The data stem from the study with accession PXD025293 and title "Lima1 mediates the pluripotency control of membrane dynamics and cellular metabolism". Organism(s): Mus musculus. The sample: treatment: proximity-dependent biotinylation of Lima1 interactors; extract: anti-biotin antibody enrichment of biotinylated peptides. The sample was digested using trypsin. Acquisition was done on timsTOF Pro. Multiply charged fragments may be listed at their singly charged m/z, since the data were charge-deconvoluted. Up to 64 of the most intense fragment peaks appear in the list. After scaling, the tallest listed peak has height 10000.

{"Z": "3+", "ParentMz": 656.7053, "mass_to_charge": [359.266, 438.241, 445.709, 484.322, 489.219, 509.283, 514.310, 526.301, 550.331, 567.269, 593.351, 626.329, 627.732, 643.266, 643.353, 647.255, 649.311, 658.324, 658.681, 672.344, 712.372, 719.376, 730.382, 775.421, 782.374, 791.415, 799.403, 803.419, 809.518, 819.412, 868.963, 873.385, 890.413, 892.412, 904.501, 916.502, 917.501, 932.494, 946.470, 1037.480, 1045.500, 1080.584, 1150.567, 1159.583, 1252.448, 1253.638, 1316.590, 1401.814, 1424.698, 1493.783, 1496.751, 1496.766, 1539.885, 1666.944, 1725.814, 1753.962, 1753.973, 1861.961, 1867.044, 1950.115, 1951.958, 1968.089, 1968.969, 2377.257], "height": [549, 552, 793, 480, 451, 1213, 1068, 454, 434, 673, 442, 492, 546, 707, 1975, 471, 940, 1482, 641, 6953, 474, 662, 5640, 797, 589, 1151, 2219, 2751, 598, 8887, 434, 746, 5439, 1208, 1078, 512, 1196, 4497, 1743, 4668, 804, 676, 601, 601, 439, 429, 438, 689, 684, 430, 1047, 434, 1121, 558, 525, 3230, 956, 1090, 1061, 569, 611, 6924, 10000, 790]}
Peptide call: TLSQHGIHDGLTVHLVIK 50%
Fragment matches: 359.266 [y(3)] | 719.376 [b(7)-H2O] | 809.518 [y(7)] | 868.963 [y(16)-NH3(2+)] | 1159.583 [b(11)] | 1401.814 [y(13)] | 1496.766 [b(14)] | 1666.944 [y(15)] | 1753.973 [y(16)] | 1867.044 [y(17)]